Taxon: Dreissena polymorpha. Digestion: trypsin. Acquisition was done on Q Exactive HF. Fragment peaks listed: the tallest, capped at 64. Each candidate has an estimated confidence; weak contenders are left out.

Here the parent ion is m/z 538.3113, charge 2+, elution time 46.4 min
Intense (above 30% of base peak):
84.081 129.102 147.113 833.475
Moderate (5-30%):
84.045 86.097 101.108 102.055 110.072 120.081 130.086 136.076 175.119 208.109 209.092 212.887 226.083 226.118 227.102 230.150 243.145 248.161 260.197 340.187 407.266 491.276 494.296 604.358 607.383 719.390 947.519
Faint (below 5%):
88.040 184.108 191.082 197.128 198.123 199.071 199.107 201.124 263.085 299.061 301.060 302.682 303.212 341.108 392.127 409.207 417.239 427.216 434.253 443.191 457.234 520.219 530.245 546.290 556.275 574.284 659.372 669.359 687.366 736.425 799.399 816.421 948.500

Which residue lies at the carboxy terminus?
K, lysine.

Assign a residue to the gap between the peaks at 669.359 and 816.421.
The match is phenylalanine (F): gap 147.062, residue mass 147.068.

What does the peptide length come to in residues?
Residue count: 9.

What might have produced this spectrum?
KNPELSFLK (high, 99%)

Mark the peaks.
y1 (147.113); y2 (260.197); y3 (407.266); y4 (494.296); y5 (607.383); y6 (736.425); y7 (833.475); y7²⁺ (417.239); y8 (947.519); b2 (243.145); b6 (669.359); b7 (816.421); y1-H2O (129.102); y1-NH3 (130.086); y6-NH3 (719.390); b2-NH3 (226.118); b7-NH3 (799.399); a1 (101.108); int. PEL (340.187); int. PELS (427.216); int. PELSF (574.284); imm(E-H2O) (84.045); imm(K-NH3) (84.081); imm(L/I) (86.097); imm(E) (102.055); imm(F) (120.081)

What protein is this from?
FAS1 domain-containing protein (DPMN_084567, A0A9D3YET0), residues 370 to 378; it is shared, with other genes numbering 1.

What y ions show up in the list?
y1, y2, y3, y4, y5, y6, y7 and y8.

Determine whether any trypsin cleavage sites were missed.
The number of missed sites is 1: after K1.